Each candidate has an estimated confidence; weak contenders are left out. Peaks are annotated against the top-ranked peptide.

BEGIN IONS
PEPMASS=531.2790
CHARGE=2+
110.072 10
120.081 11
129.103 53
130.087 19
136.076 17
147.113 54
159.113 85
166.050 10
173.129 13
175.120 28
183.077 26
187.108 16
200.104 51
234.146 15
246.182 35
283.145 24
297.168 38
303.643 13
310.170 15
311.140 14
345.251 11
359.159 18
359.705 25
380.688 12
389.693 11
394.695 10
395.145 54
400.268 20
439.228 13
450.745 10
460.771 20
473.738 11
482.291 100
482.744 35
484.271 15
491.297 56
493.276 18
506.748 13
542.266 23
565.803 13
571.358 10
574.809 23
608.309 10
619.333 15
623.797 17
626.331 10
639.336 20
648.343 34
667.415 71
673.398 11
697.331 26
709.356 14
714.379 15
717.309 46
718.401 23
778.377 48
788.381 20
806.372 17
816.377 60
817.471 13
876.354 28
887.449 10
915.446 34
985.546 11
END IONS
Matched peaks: 147.113 [y1 +K], 246.182 [y2 +V], 345.251 [y3 +V], 667.415 [y6 +PPQ], 395.145 [b3 +ARS(ph)], 717.309 [b6 +PPQ], 359.159 [b6++], 816.377 [b7 +V], 915.446 [b8 +V], 129.103 [y1-H2O], 130.087 [y1-NH3], 297.168 [b3-H3PO4], 619.333 [b6-H3PO4], 310.170 [b6-H3PO4++], 718.401 [b7-H3PO4], 359.705 [b7-H3PO4++], 817.471 [b8-H3PO4], 788.381 [a7], 887.449 [a8], 482.291 [precursor-H3PO4++]
Top hit: ARS(ph)PPQVVK
Chance of being right: 0.98
Modified residues: phosphorylation on S3; Elemental formula: C43H77N14O15P; Monoisotopic mass: 1060.5430 Da; Matched intensity: 44%; Cleavages seen: 4 of 8; Order not shown by the fragments: A1-S3, P4-Q6

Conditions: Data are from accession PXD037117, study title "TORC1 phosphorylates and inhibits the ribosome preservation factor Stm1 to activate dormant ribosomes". Organisms in this study: Saccharomyces cerevisiae and Homo sapiens. Sample details: extract: phosphopeptides (Fe(III)-IMAC enrichment). Acquisition was done on Orbitrap Fusion Lumos.